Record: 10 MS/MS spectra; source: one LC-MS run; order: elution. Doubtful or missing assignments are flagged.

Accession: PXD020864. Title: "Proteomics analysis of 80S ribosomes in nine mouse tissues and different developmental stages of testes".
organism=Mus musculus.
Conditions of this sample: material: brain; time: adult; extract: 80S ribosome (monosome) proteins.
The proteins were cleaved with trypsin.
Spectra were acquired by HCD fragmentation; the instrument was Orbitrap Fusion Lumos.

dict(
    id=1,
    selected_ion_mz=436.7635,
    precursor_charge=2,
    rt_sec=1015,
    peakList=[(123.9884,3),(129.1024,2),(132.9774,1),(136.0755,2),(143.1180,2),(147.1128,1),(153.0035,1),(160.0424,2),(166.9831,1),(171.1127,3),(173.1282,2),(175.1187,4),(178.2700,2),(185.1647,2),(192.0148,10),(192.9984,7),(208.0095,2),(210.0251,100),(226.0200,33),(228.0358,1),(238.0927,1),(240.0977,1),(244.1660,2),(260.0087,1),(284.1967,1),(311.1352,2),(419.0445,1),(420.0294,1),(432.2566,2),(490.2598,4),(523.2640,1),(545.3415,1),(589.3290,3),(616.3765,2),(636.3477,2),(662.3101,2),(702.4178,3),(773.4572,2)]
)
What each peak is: 147.1128 is y1 +K, 490.2598 is y5, 589.3290 is y6 +V, 702.4178 is y7 +L, 773.4572 is y8 +A, 171.1127 is b2 +VA, 284.1967 is b3 +L, 129.1024 is y1-H2O, 143.1180 is a2
Interpretation: VALVTGANK
Probability correct: 90%
Calculated monoisotopic mass: 871.5127 Da
Bond coverage: 5 of 8
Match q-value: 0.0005

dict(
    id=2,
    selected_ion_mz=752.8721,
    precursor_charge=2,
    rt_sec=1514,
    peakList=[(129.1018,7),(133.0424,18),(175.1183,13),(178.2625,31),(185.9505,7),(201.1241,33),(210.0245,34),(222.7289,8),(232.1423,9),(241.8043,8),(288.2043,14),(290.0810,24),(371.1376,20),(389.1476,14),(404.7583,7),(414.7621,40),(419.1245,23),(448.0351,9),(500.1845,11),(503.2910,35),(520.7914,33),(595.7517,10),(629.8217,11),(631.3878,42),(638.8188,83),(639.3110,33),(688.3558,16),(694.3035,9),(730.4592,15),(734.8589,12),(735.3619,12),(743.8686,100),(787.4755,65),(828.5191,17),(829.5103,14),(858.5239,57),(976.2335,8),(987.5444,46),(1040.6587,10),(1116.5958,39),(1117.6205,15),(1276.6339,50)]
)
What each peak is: 175.1183 is y1 +R, 232.1423 is y2 +G, 503.2910 is y5 +GTL, 631.3878 is y6 +K, 730.4592 is y7 +V, 787.4755 is y8 +G, 858.5239 is y9 +A, 987.5444 is y10 +E, 1116.5958 is y11 +E, 1276.6339 is y12 +C[Carbamidomethyl], 638.8188 is y12++, 688.3558 is y13++ +V, 389.1476 is b3 +EVC[Carbamidomethyl], 629.8217 is y12-H2O++, 371.1376 is b3-H2O, 500.1845 is b4-H2O, 201.1241 is a2, 743.8686 is prec-H2O++, 290.0810 is C[Carbamidomethyl]E internal, 419.1245 is C[Carbamidomethyl]EE internal, 133.0424 is imm C(cam)
Interpretation: EVC[Carbamidomethyl]EEAGVKGTLGR
Probability correct: 99%
Calculated monoisotopic mass: 1503.7351 Da
Bond coverage: 11 of 13
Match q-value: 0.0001

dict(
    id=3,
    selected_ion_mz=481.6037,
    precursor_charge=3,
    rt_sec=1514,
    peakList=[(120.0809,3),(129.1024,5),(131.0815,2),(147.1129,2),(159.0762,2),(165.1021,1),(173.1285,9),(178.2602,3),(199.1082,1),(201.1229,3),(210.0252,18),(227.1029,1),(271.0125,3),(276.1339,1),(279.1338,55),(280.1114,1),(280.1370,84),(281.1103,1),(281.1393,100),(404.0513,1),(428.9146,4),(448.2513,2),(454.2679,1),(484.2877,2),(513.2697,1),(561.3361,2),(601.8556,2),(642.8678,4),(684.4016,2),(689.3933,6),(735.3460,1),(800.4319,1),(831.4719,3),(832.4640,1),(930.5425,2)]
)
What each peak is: 147.1129 is y1 +K, 484.2877 is y4 +SHI, 684.4016 is y6 +TV, 831.4719 is y7 +F, 930.5425 is y8 +V, 642.8678 is y11++ +PEK, 428.9146 is y11+++, 159.0762 is b2 +GT, 513.2697 is b5 +PEK, 129.1024 is y1-H2O, 131.0815 is a2, 120.0809 is imm F
Interpretation: GTPEKVFTVSHIK
Probability correct: 90%
Calculated monoisotopic mass: 1441.7929 Da
Bond coverage: 6 of 12
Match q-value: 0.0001

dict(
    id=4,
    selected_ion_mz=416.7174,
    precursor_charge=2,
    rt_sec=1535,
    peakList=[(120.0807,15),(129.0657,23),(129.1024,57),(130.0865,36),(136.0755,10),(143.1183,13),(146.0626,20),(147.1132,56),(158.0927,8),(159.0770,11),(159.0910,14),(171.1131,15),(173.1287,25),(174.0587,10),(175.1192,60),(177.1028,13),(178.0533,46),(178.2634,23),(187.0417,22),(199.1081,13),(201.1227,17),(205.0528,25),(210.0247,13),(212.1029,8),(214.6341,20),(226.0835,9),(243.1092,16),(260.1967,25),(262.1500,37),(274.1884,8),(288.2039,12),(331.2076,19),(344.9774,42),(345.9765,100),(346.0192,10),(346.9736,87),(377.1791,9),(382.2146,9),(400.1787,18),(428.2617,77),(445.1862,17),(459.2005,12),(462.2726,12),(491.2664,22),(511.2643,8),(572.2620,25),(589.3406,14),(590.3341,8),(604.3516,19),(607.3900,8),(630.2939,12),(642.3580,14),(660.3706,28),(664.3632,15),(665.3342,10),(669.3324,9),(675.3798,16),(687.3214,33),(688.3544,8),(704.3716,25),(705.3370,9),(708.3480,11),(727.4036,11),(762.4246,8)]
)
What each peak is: 175.1192 is y1 +R, 262.1500 is y2 +S, 462.2726 is y4 +VT, 590.3341 is y6 +AG, 704.3716 is y7 +N, 243.1092 is b2 +QN, 158.0927 is y1-NH3, 226.0835 is b2-NH3
Interpretation: QNAGVTSR
Probability correct: 90%
Calculated monoisotopic mass: 831.4199 Da
Bond coverage: 5 of 7
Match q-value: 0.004

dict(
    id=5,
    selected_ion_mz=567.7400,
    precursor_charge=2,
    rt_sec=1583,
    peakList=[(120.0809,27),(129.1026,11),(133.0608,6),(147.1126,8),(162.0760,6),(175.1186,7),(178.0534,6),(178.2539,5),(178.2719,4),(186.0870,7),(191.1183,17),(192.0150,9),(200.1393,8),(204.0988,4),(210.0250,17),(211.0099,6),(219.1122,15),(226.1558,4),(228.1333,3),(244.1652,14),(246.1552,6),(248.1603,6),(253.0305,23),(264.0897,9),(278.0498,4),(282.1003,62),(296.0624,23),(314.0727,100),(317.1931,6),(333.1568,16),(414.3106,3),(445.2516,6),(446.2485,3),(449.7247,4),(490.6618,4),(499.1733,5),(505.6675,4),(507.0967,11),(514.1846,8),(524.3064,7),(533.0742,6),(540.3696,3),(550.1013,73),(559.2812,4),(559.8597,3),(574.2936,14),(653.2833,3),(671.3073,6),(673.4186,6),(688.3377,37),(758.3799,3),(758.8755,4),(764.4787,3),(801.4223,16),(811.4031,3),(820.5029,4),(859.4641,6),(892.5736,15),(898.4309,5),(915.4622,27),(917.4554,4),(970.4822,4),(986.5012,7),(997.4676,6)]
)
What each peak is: 175.1186 is y1 +R, 246.1552 is y2 +A, 317.1931 is y3 +A, 445.2516 is y5 +GA, 574.2936 is y6 +E
Interpretation: [Acetyl]-MEEEEGAAAR
Probability correct: 90%
Calculated monoisotopic mass: 1133.4659 Da
Bond coverage: 5 of 9
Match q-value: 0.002
Likely also present: FANLNEQAAR (2+, m/z 567.29): 219.1122 is b2, 333.1568 is b3, 688.3377 is y6, 801.4223 is y7, 915.4622 is y8, 986.5012 is y9

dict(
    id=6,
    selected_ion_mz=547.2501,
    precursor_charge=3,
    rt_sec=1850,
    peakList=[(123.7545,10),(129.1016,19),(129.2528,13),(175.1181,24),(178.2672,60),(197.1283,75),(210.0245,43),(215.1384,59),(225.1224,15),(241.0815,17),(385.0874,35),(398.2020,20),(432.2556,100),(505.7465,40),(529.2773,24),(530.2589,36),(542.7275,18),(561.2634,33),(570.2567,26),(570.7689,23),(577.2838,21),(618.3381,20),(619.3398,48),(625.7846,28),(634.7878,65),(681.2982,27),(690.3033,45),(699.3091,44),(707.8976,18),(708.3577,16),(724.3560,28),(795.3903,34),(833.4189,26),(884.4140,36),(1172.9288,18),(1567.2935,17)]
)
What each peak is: 577.2838 is y4, 724.3560 is y5 +F, 795.3903 is y6 +A, 398.2020 is y6++, 505.7465 is y8++ +TN, 570.2567 is y9++ +E, 634.7878 is y10++ +E, 699.3091 is y11++ +E, 129.1016 is y1-H2O, 561.2634 is y9-H2O++, 625.7846 is y10-H2O++, 690.3033 is y11-H2O++, 225.1224 is b2-H2O, 215.1384 is a2
Interpretation: ELEEETNAFNC[Carbamidomethyl]RK
Probability correct: 99%
Calculated monoisotopic mass: 1638.7308 Da
Bond coverage: 7 of 12
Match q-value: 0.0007

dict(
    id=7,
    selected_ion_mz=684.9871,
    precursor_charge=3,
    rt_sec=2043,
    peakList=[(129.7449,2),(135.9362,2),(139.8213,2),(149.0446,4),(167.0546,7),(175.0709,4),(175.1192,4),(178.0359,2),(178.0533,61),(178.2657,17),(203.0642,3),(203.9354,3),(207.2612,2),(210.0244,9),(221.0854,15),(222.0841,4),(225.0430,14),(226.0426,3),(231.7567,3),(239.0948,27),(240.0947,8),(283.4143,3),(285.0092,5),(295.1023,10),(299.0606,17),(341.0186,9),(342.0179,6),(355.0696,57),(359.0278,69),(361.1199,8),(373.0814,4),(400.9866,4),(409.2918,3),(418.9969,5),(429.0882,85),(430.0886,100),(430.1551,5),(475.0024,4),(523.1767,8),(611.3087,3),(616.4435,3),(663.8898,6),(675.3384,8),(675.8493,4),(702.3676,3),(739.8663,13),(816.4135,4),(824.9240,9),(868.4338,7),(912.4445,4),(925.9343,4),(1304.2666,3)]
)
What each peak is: 175.1192 is y1 +R, 611.3087 is y10++, 675.3384 is y11++ +Q, 739.8663 is y12++ +E, 824.9240 is y14++ +GL, 868.4338 is y15++ +S, 925.9343 is y16++ +D, 203.0642 is b2 +DS, 816.4135 is y6-NH3, 175.0709 is a2
Interpretation: DSDSGLEQMSIGHHIRDR
Probability correct: 90%
Calculated monoisotopic mass: 2051.9443 Da
Bond coverage: 7 of 17
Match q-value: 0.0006

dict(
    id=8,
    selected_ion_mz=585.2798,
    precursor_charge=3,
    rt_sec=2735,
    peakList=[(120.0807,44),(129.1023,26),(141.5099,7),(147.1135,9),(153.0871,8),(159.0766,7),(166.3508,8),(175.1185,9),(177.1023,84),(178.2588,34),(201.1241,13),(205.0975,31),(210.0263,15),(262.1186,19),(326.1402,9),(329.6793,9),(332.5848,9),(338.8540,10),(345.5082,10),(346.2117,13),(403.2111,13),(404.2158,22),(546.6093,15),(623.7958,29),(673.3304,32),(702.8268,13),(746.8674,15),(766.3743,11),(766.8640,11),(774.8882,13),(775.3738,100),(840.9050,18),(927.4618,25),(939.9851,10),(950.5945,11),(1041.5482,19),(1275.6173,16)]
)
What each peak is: 147.1135 is y1 +K, 346.2117 is y3 +AQ, 623.7958 is y10++, 673.3304 is y11++ +V, 746.8674 is y12++ +F, 775.3738 is y13++ +G, 205.0975 is b2 +GF, 262.1186 is b3 +G, 129.1023 is y1-H2O, 766.3743 is y13-H2O++, 766.8640 is y13-NH3++, 177.1023 is a2, 120.0807 is imm F
Interpretation: GFGFVSFERHEDAQK
Probability correct: 90%
Calculated monoisotopic mass: 1752.8220 Da
Bond coverage: 6 of 14
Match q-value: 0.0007

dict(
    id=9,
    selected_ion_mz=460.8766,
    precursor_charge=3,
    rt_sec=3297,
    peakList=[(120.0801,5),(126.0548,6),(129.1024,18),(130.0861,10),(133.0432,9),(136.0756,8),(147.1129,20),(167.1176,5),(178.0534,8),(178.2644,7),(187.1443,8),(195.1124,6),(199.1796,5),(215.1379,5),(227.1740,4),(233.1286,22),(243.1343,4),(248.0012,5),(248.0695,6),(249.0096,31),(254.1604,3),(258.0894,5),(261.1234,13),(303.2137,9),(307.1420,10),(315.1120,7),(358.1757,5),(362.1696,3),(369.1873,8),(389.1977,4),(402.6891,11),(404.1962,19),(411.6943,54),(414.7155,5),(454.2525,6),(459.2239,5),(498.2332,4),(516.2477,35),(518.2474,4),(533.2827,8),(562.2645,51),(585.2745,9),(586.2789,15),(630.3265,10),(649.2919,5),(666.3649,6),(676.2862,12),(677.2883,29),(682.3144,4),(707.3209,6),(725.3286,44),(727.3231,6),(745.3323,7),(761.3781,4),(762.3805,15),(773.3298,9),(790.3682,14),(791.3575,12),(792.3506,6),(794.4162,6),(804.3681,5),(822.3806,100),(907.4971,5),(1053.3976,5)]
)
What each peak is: 147.1129 is y1 +K, 586.2789 is b5, 804.3681 is b7 +FA, 129.1024 is y1-H2O, 130.0861 is y1-NH3, 120.0801 is imm F
Interpretation: EVLEDFAEDGEK
Probability correct: 90%
Calculated monoisotopic mass: 1379.6093 Da
Bond coverage: 3 of 11
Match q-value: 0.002

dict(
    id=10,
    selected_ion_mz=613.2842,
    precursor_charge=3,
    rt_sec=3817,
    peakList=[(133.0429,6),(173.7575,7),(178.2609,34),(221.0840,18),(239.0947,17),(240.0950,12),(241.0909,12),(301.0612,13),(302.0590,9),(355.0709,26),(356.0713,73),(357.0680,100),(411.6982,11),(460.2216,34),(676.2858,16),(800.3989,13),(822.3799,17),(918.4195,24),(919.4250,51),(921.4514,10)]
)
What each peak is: 919.4250 is b7, 460.2216 is b7++
Interpretation: KDDFYHLSQEDRER
Probability correct: 60%